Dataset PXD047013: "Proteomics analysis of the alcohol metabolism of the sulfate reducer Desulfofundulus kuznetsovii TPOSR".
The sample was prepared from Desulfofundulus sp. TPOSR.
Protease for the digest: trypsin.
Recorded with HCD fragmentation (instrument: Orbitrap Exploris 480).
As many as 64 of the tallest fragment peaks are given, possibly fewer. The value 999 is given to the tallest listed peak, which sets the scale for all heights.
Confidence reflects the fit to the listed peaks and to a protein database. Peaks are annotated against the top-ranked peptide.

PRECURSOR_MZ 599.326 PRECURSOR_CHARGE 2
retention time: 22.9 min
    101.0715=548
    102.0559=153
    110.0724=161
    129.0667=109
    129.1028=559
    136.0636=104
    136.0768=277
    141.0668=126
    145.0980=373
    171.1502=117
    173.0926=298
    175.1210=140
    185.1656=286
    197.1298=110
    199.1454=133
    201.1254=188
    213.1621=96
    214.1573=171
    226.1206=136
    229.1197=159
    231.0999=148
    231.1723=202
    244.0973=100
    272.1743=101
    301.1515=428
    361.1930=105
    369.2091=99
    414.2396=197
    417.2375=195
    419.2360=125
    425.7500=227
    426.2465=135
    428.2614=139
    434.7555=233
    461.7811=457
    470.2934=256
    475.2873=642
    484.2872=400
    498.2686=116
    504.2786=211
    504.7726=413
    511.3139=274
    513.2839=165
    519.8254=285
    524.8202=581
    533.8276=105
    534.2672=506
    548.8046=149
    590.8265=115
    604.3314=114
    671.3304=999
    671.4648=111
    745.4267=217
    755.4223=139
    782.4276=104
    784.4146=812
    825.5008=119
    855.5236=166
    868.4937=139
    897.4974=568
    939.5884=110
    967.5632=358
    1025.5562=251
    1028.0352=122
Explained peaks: 231.0999 (y2 +PD), 534.2672 (y4 +FR), 671.3304 (y5 +H), 784.4146 (y6 +L), 897.4974 (y7 +I), 1025.5562 (y8 +Q), 513.2839 (y8²⁺), 548.8046 (y9²⁺ +A), 173.0926 (b2 +TA), 301.1515 (b3 +Q), 414.2396 (b4 +I), 967.5632 (b8), 484.2872 (b8²⁺), 504.2786 (y8-H2O²⁺), 504.7726 (y8-NH3²⁺), 145.0980 (a2), 101.0715 (immonium Q), 110.0724 (immonium H)
Interpretation: TAQILHFRPD
Posterior probability: 50%
Alternative assignments: TAQLLHFRPD [50%]
Leucine and isoleucine cannot be told apart here.
Observed mass: 1196.637 Da